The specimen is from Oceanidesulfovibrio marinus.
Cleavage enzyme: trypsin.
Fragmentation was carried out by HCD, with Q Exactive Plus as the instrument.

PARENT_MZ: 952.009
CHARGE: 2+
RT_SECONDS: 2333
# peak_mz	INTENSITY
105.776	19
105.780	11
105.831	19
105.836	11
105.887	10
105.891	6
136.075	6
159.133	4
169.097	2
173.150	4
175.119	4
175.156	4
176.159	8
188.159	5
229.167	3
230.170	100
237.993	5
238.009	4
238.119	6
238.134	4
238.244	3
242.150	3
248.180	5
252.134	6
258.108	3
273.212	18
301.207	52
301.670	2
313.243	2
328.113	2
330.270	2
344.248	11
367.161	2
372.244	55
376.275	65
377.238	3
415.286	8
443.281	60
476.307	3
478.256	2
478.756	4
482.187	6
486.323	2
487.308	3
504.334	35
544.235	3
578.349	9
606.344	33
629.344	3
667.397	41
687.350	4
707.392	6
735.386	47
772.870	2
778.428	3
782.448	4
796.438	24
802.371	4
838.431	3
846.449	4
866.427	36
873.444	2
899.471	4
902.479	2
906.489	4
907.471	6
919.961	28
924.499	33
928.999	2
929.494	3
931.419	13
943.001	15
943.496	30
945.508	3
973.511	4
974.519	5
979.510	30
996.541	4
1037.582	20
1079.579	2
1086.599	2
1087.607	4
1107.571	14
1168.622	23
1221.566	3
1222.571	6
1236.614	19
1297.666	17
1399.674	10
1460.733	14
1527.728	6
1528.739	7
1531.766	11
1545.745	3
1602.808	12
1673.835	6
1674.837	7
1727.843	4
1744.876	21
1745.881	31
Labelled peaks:
376.275,y1 +K(+229.16)
504.334,y2 +Q
667.397,y3 +Y
796.438,y4 +E
924.499,y5 +Q
1037.582,y6 +I
1168.622,y7 +M
1297.666,y8 +E
1460.733,y9 +Y
1531.766,y10 +A
1602.808,y11 +A
301.207,b1 +(+229.16)-A
372.244,b2 +A
443.281,b3 +A
606.344,b4 +Y
735.386,b5 +E
866.427,b6 +M
979.510,b7 +I
1107.571,b8 +Q
1236.614,b9 +E
1399.674,b10 +Y
1527.728,b11 +Q
486.323,y2-H2O
487.308,y2-NH3
778.428,y4-H2O
906.489,y5-H2O
907.471,y5-NH3
273.212,a1
344.248,a2
415.286,a3
578.349,a4
707.392,a5
838.431,a6
1079.579,a8
943.001,p-H2O^2
943.496,p-NH3^2
242.150,IQ internal
258.108,QE internal
136.075,immonium Y
230.170,tag ion
1528.739,b11 iso1
Rank 1: (+229.16)-AAAYEMIQEYQK(+229.16) 0.99
Calculated mass: 1901.9963 Da; Intensity explained: 72%; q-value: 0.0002; Organism: Oceanidesulfovibrio marinus